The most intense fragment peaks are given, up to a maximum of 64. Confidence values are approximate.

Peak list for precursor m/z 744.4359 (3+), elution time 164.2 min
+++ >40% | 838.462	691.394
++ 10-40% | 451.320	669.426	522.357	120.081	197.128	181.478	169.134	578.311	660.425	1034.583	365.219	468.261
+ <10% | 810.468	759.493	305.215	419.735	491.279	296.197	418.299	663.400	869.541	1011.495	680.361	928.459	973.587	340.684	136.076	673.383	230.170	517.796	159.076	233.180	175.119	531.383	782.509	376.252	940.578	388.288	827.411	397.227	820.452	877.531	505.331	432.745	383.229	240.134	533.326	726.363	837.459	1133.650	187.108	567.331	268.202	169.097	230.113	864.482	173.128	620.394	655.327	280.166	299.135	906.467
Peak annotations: 451.320 y1, 522.357 y2, 669.426 y3, 782.509 y4, 869.541 y5, 940.578 y6, 376.252 b1, 491.279 b2, 578.311 b3, 691.394 b4, 838.462 b5, 1034.583 b7, 1133.650 b8, 505.331 y2-NH3, 673.383 b4-H2O, 820.452 b5-H2O, 663.400 a4, 810.468 a5, 159.076 int(SA), 169.097 int(VS-H2O), 169.134 int(PV-CO), 187.108 int(VS), 197.128 int(PV), 230.113 int(SAA), 296.197 int(PVV), 383.229 int(PVVS), 120.081 Imm-F, 305.215 intact tag
Peptide: [TMTpro]-ADSLFPVVSAASIFAK[TMTpro]
Match probability: 99%
Could also be: none in contention
Monoisotopic mass: 2230.2859 Da | Error: +0.0 ppm | Bond coverage: 13 of 15 | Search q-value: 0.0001 | Protein: Ribonuclease H2 subunit A (Rnaseh2a, Q9CWY8) | Location: 169-184 | Protein's organism: Mus musculus | Precursor neutral mass: 2230.286 Da

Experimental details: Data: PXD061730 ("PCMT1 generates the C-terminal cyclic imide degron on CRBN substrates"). Organisms in this study: Homo sapiens and Mus musculus. Experimental condition: run type: fraction series; material: hippocampus; tmt channels: wild type and Crbn knockout mice (4 each); fraction: 14. The peptides come from proteins digested with trypsin. Instrument used: Orbitrap Eclipse. Fragmentation used: HCD.